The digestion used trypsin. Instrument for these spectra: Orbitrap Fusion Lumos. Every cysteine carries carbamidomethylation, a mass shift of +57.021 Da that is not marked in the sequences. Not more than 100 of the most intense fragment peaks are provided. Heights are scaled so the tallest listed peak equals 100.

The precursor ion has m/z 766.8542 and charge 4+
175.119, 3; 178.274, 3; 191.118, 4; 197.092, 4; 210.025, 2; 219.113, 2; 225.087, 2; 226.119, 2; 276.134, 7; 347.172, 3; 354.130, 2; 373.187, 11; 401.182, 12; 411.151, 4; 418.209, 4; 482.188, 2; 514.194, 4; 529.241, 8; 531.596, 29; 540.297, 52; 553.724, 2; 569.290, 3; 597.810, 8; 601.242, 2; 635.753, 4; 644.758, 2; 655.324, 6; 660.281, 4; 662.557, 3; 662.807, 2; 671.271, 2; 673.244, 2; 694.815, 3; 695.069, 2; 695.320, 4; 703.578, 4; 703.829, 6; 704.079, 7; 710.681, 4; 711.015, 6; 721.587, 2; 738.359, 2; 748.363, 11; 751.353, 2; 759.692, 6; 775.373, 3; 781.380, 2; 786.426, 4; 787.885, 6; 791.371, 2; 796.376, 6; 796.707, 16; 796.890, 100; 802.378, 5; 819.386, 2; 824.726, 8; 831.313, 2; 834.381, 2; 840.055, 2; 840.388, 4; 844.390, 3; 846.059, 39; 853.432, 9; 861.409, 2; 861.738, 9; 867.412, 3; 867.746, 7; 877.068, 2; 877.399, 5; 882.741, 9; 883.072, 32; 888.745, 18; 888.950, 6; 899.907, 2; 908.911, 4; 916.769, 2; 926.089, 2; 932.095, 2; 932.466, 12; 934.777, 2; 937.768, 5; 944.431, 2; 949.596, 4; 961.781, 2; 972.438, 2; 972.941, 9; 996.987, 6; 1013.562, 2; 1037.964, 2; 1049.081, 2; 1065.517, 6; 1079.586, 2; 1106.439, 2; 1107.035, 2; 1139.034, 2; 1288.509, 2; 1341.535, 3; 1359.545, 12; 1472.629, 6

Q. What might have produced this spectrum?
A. (pyro)-QAAFQMQM(ox)HESALPWDDHRPQVTWR (prob. 0.95)

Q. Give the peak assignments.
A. y1 = 175.119 | internal AF-CO = 191.118 | internal AF = 219.113 | a3 = 226.119 | internal FQ = 276.134 | internal AFQ = 347.172 | a4 = 373.187 | b4 = 401.182 | internal AAFQ = 418.209 | internal PWDD = 514.194 | b5 = 529.241 | y12+++ = 531.596 | y8++ = 540.297 | y13+++ = 569.290 | y9++ = 597.810 | b10++ = 601.242 | b11-H2O++ = 635.753 | b11++ = 644.758 | y10++ = 655.324 | b6 = 660.281 | b12-H2O++ = 671.271 | y22++++ = 703.578 | y22++++ iso1 = 703.829 | y22++++ iso2 = 704.079 | y17+++ = 710.681 | y17+++ iso1 = 711.015 | y11++ = 748.363 | y18+++ = 759.692 | y6 = 786.426 | y12-H2O++ = 787.885 | y12++ = 796.890 | y19+++ = 802.378 | y20+++ = 846.059 | y13++ = 853.432 | y21+++ = 888.745 | y14++ = 888.950 | y15++ = 932.466 | y22+++ = 937.768 | y16++ = 996.987 | y17++ = 1065.517 | y8 = 1079.586 | y18-CH4SO++ = 1107.035 | y18++ = 1139.034 | b11 = 1288.509 | b12-H2O = 1341.535 | b12 = 1359.545 | b13 = 1472.629